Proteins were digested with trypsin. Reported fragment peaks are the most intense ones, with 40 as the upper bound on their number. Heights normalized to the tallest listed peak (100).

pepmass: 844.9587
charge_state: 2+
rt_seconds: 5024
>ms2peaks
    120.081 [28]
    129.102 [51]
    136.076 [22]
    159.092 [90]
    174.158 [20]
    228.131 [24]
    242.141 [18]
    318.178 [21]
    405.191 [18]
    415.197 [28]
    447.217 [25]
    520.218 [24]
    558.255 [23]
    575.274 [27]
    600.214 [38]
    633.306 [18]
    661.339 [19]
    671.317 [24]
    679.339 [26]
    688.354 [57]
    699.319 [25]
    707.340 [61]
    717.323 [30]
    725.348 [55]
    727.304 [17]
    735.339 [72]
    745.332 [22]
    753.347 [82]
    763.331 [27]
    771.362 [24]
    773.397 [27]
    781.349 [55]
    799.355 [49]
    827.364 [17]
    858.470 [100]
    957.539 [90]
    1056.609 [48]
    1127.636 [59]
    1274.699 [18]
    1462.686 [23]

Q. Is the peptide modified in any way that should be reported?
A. No.

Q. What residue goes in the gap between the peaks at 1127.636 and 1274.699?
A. A gap of 147.063 fits phenylalanine (F), residue mass 147.068.

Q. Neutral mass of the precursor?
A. It is 1687.903 Da, since (m/z − 1.00728) × 2 gives that value.

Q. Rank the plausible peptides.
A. LDWFAVVGIIQENGK (prob. 90%)

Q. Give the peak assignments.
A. y3 318.178, y4 447.217, y5 575.274, y6 688.354, y8 858.470, y9 957.539, y10 1056.609, y11 1127.636, y12 1274.699, b3 415.197, b5 633.306, y1-H2O 129.102, y5-NH3 558.255, internal WFA 405.191, internal DWFA 520.218, imm. F 120.081, imm. W 159.092